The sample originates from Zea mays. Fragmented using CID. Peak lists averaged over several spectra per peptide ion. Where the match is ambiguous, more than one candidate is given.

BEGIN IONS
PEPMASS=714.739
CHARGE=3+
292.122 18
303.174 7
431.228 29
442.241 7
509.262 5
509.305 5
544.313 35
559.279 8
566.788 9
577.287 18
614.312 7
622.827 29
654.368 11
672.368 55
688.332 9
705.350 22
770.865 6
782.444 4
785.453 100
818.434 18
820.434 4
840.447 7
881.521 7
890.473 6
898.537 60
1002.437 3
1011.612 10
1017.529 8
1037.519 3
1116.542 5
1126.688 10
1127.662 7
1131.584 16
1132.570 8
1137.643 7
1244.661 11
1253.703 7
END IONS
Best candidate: YQATLQLAQNLLLQLQQR (near certain, 99%)
Calculated monoisotopic mass: 2141.1957 Da | Share of listed intensity explained: 79% | Order not shown by the fragments: Y1-Q2, A3-L5, Q17-R18
Peak identities: b2 292.12 | y2 303.17 | y3 431.23 | y4 544.31 | b5-H2O 559.28 | b5 577.29 | y11-NH3++ 654.37 | y5 672.37 | b6-NH3 688.33 | b6 705.35 | y6 785.45 | b7 818.43 | y7-NH3 881.52 | y7 898.54 | y8 1011.61 | b9 1017.53 | b10 1131.58 | b10 iso1 1132.57 | b11 1244.66 | y10 1253.70